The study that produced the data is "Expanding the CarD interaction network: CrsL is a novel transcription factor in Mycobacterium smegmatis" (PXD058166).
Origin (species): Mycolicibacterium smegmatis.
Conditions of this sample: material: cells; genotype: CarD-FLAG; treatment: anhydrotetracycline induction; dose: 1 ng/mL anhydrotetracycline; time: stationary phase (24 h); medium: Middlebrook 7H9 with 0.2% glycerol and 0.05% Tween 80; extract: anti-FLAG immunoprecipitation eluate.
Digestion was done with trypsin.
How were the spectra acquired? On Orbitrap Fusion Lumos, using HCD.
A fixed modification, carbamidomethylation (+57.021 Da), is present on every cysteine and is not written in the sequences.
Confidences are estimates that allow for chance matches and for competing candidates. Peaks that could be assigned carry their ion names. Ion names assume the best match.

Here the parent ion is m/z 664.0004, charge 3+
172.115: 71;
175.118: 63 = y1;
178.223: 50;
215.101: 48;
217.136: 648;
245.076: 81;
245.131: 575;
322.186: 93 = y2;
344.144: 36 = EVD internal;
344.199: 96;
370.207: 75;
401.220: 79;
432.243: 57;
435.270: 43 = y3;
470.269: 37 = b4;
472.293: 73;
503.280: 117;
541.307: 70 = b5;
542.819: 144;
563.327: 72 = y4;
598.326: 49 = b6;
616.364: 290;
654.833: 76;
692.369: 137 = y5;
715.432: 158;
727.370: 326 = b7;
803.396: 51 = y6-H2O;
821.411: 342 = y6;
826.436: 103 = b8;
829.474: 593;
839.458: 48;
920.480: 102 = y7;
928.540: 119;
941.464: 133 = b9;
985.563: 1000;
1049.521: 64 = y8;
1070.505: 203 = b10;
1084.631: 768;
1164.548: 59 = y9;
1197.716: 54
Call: RAEIAGEVDEVEEQLFR
ID confidence: 99%
PTMs: none | Monoisotopic mass: 1988.9803 Da | Precursor error: -0.5 ppm | Matched intensity: 28% | Bond coverage: 13 of 16 | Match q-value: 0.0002 | From protein: ATP synthase subunit b-delta (atpFH, A0R203) | Residues: 282-298 | Taxon: Mycolicibacterium smegmatis
Likely also present: MLVGVNVLADAVK (2+), giving b2 245.131, b3 344.199, b4 401.220, y4 432.243, y5 503.280, y6 616.364, y7 715.432, y8 829.474, y9 928.540, y10 985.563, y11 1084.631, y12 1197.716